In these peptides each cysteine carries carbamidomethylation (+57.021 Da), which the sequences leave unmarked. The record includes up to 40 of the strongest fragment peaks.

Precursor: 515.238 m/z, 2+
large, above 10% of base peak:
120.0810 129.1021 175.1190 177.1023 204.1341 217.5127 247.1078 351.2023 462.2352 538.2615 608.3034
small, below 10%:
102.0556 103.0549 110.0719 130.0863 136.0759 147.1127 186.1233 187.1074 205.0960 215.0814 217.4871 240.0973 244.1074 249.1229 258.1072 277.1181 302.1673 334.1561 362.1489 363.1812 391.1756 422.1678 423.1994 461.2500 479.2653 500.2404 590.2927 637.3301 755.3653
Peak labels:
147.11: y1
204.13: y2
351.20: y3
479.27: y4
608.30: y5
755.37: y6
422.17: b3
129.10: y1-H2O
130.09: y1-NH3
186.12: y2-H2O
187.11: y2-NH3
461.25: y4-H2O
462.24: y4-NH3
590.29: y5-H2O
247.11: a2
177.10: internal FG-CO
205.10: internal FG
240.10: internal EQ-H2O
249.12: internal FE-CO
258.11: internal EQ
277.12: internal FE
102.06: immonium E
120.08: immonium F
136.08: immonium Y
Call: [Gln->pyro-Glu]-QYFEQFGK [0.99]
Theoretical neutral mass: 1028.4603 Da; Explained intensity: 74%; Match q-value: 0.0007; Observed mass: 1028.461 Da; Residues the ladder does not order: Q1-Y2

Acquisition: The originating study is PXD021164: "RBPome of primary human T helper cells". The sample was sourced from Homo sapiens. The study maps RNA-binding proteins (the RBPome) of primary T helper cells by UV crosslinking followed by oligo-dT RNA interactome capture and orthogonal organic phase separation. This human RNA interactome capture subset compares UV-crosslinked with non-crosslinked CD4+ T cell blasts cultured under TH0 conditions from separate donors, plus one induced regulatory T cell sample. Protease used: trypsin. Acquired on Q Exactive HF with HCD.